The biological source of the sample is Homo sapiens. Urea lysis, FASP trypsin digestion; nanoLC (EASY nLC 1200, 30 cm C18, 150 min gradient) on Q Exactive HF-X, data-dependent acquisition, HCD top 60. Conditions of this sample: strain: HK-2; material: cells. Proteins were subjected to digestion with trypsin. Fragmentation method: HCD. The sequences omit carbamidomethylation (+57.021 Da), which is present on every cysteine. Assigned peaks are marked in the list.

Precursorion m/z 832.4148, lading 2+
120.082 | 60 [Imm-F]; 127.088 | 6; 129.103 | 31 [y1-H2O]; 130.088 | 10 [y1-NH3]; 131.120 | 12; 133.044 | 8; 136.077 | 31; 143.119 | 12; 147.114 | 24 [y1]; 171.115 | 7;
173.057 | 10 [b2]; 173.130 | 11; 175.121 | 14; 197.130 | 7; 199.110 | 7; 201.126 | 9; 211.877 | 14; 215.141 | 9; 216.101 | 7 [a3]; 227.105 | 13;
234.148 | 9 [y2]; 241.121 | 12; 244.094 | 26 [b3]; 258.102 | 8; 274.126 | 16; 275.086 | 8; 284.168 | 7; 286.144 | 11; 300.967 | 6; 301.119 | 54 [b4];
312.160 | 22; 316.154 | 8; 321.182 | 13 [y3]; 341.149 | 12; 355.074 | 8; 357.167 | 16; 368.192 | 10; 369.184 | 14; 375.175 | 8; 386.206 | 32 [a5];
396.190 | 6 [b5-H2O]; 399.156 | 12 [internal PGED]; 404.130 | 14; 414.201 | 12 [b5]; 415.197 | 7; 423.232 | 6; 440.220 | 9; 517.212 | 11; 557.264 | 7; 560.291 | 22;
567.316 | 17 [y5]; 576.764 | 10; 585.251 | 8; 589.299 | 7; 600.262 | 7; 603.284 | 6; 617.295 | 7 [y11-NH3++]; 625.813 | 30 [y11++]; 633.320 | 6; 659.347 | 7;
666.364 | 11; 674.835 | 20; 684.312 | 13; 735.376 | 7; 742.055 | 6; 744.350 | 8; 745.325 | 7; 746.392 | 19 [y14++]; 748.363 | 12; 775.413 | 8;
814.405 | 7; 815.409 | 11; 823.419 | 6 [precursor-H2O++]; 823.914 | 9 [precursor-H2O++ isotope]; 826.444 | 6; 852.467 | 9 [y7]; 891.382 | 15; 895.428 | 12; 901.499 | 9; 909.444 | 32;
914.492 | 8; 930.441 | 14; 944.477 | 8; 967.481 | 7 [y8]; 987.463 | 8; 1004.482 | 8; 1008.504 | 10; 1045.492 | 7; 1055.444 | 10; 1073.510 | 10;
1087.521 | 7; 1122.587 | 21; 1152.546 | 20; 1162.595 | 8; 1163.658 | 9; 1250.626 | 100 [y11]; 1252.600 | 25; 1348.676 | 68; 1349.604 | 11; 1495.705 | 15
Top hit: DGAGLPGEDWVFVSSK
Chance of being right: 99%
Chemical formula: C75H110N18O25
Calculated monoisotopic mass: 1662.7890 Da
Precursor mass error: +15.7 ppm
Intensity explained: 36%
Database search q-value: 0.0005
Protein: GDP-L-fucose synthase (GFUS, Q13630)
Location: 29-44
Protein's organism: Homo sapiens
Cleavage: one end was not made by the enzyme